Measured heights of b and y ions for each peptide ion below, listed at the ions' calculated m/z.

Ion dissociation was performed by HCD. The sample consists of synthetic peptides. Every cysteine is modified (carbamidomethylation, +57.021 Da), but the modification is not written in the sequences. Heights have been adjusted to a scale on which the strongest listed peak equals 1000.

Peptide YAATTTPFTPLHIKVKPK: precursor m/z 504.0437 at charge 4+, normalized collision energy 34
#1 147.113[179] y1
#2 235.108[344] b2
#3 244.166[777] y2
#4 306.145[150] b3
#5 353.906[43] y9^3
#6 372.261[147] y3
#7 407.193[89] b4
#8 425.287[322] y7^2
#9 468.962[565] y12^3
#10 471.329[112] y4
#11 481.829[62] y8^2
#12 508.240[42] b5
#13 530.355[1000] y9^2
#14 580.879[923] y10^2
#15 599.424[252] y5
#16 609.288[54] b6
#17 654.414[513] y11^2
#18 702.940[765] y12^2
#19 706.341[33] b7
#20 712.508[234] y6
#21 753.464[54] y13^2
#22 849.567[186] y7
#23 854.511[27] y15^2
#24 962.651[31] y8
#25 1059.704[250] y9
#26 1160.751[44] y10
#27 1307.820[20] y11

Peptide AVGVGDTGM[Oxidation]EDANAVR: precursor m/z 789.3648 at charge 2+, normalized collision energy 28
#1 171.113[217] b2
#2 175.119[172] y1
#3 228.134[524] b3
#4 274.187[105] y2
#5 327.203[198] b4
#6 345.224[103] y3
#7 384.224[46] b5
#8 459.267[100] y4
#9 499.251[72] b6
#10 530.305[172] y5
#11 540.243[92] y10^2
#12 597.756[19] y11^2
#13 600.299[45] b7
#14 626.267[189] y12^2
#15 645.331[178] y6
#16 675.801[229] y13^2
#17 704.312[764] y14^2
#18 753.846[99] y15^2
#19 774.374[245] y7
#20 921.409[123] y8
#21 978.431[485] y9
#22 1079.479[376] y10
#23 1194.505[182] y11
#24 1233.505[107] b13
#25 1251.527[1000] y12
#26 1350.595[32] y13
#27 1407.617[183] y14

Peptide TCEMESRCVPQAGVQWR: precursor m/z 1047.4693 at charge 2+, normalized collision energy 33
#1 175.119[365] y1
#2 391.128[119] b3
#3 522.169[93] b4
#4 716.384[104] y6
#5 722.367[959] y12^2
#6 852.409[534] y14^2
#7 894.344[125] b7
#8 916.930[124] y15^2
#9 941.495[1000] y8
#10 1040.564[103] y9
#11 1153.443[366] b9
#12 1200.594[126] y10

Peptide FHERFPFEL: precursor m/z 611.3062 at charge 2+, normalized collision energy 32
#1 132.102[167] y1
#2 261.145[38] y2
#3 285.135[819] b2
#4 285.643[51] b4^2
#5 359.177[297] b5^2
#6 407.703[554] b6^2
#7 408.213[159] y3
#8 414.177[100] b3
#9 481.238[404] b7^2
#10 505.266[107] y4
#11 537.772[744] y8^2
#12 545.759[467] b8^2
#13 570.278[246] b4
#14 652.334[38] y5
#15 717.347[381] b5
#16 808.435[198] y6
#17 814.399[82] b6
#18 937.478[1000] y7
#19 961.468[319] b7
#20 1074.537[93] y8
#21 1090.510[188] b8

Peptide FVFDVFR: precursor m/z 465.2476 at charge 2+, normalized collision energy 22
#1 175.119[10] y1
#2 247.144[339] b2
#3 322.187[21] y2
#4 342.179[44] y5^2
#5 391.713[12] y6^2
#6 394.213[12] b3
#7 421.256[62] y3
#8 509.239[9] b4
#9 536.283[106] y4
#10 608.308[3] b5
#11 683.351[1000] y5
#12 755.376[1] b6
#13 782.420[55] y6

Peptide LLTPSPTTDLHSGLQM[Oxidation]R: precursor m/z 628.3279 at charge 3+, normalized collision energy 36
#1 175.119[128] y1
#2 227.175[1000] b2
#3 322.154[35] y2
#4 328.223[189] b3
#5 422.708[148] y7^2
#6 450.213[68] y3
#7 479.250[129] y8^2
#8 536.764[33] y9^2
#9 563.297[18] y4
#10 587.288[161] y10^2
#11 620.318[230] y5
#12 632.333[16] b12^2
#13 637.812[156] y11^2
#14 686.338[662] y12^2
#15 707.350[528] y6
#16 729.854[277] y13^2
#17 778.380[197] y14^2
#18 781.415[164] b15^2
#19 828.904[40] y15^2
#20 844.409[324] y7
#21 957.493[135] y8
#22 1072.520[61] y9
#23 1173.568[66] y10
#24 1274.616[40] y11
#25 1371.669[41] y12
#26 1458.701[25] y13

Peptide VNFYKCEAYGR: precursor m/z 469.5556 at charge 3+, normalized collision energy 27
#1 175.119[41] y1
#2 198.106[22] y3^2
#3 214.119[390] b2
#4 232.140[147] y2
#5 233.624[16] y4^2
#6 326.676[4] b5^2
#7 361.187[43] b3
#8 378.161[28] y6^2
#9 395.204[380] y3
#10 406.692[3] b6^2
#11 442.208[473] y7^2
#12 466.241[276] y4
#13 471.213[5] b7^2
#14 506.731[5] b8^2
#15 523.740[491] y8^2
#16 524.250[235] b4
#17 588.263[30] b9^2
#18 595.283[169] y5
#19 597.274[1000] y9^2
#20 654.296[897] y10^2
#21 755.314[423] y6
#22 812.376[5] b6
#23 883.409[169] y7
#24 941.419[6] b7
#25 1012.456[3] b8
#26 1046.472[61] y8
#27 1193.541[1] y9

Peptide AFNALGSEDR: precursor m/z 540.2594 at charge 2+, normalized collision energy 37
#1 175.119[332] y1
#2 219.113[266] b2
#3 290.146[202] y2
#4 333.156[365] b3
#5 338.667[3] y6^2
#6 404.193[120] b4
#7 419.188[32] y3
#8 506.221[97] y4
#9 517.277[7] b5
#10 563.242[1000] y5
#11 676.326[576] y6
#12 747.363[320] y7
#13 861.406[437] y8
#14 1008.474[9] y9

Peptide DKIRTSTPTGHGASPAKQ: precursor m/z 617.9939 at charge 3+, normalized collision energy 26
#1 147.076[626] y1
#2 244.129[65] b2
#3 275.171[125] y2
#4 398.209[75] y8^2
#5 426.720[37] y9^2
#6 443.261[63] y4
#7 513.314[14] b4
#8 525.770[69] y11^2
#9 529.285[27] b10^2
#10 530.293[49] y5
#11 597.815[223] b11^2
#12 601.330[130] y6
#13 626.326[116] b12^2
#14 658.352[208] y7
#15 661.844[146] b13^2
#16 705.360[231] b14^2
#17 753.887[50] b15^2
#18 789.405[884] b16^2
#19 802.442[65] b7
#20 852.432[66] y9
#21 853.453[1000] b17^2
#22 1000.542[19] b9
#23 1050.533[13] y11
#24 1057.564[61] b10
#25 1194.623[16] b11

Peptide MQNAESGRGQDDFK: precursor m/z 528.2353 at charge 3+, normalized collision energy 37
#1 147.113[488] y1
#2 260.106[254] b2
#3 294.181[1000] y2
#4 374.149[42] b3
#5 409.208[136] y3
#6 461.723[32] y8^2
#7 505.239[167] y9^2
#8 524.235[20] y4
#9 569.760[107] y10^2
#10 605.278[147] y11^2
#11 662.300[347] y12^2
#12 709.315[111] y6
#13 726.329[85] y13^2
#14 922.438[46] y8
#15 1009.470[149] y9
#16 1138.512[84] y10
#17 1209.549[51] y11
#18 1289.517[13] b12

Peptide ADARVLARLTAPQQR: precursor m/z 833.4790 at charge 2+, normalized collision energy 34
#1 175.119[115] y1
#2 187.071[14] b2
#3 258.108[14] b3
#4 303.178[16] y2
#5 414.210[37] b4
#6 485.283[9] y8^2
#7 513.278[9] b5
#8 528.289[58] y4
#9 569.838[8] b11^2
#10 599.326[31] y5
#11 626.362[7] b6
#12 626.878[15] y11^2
#13 682.394[19] b13^2
#14 700.374[24] y6
#15 704.928[11] y12^2
#16 740.447[1000] y13^2
#17 746.423[102] b14^2
#18 813.458[50] y7
#19 853.500[5] b8
#20 1040.596[10] y9
#21 1138.669[8] b11
#22 1153.680[8] y10
#23 1235.722[30] b12
#24 1252.748[16] y11
#25 1491.839[11] b14

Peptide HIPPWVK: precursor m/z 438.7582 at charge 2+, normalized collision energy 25
#1 147.113[68] y1
#2 246.181[23] y2
#3 251.150[472] b2
#4 313.687[3] y5^2
#5 316.171[16] b5^2
#6 432.261[18] y3
#7 445.256[9] b4
#8 529.313[33] y4
#9 626.366[1000] y5
#10 631.335[51] b5
#11 730.404[36] b6
#12 739.450[57] y6

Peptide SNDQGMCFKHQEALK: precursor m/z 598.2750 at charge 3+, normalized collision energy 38
#1 147.113[1000] y1
#2 202.082[804] b2
#3 260.197[441] y2
#4 317.109[529] b3
#5 331.234[373] y3
#6 363.201[97] y6^2
#7 460.277[301] y4
#8 580.798[327] y9^2
#9 588.335[293] y5
#10 646.318[113] y10^2
#11 674.829[417] y11^2
#12 725.394[829] y6
#13 796.371[119] y13^2
#14 853.489[226] y7
#15 1000.557[151] y8
#16 1160.588[193] y9
#17 1348.650[73] y11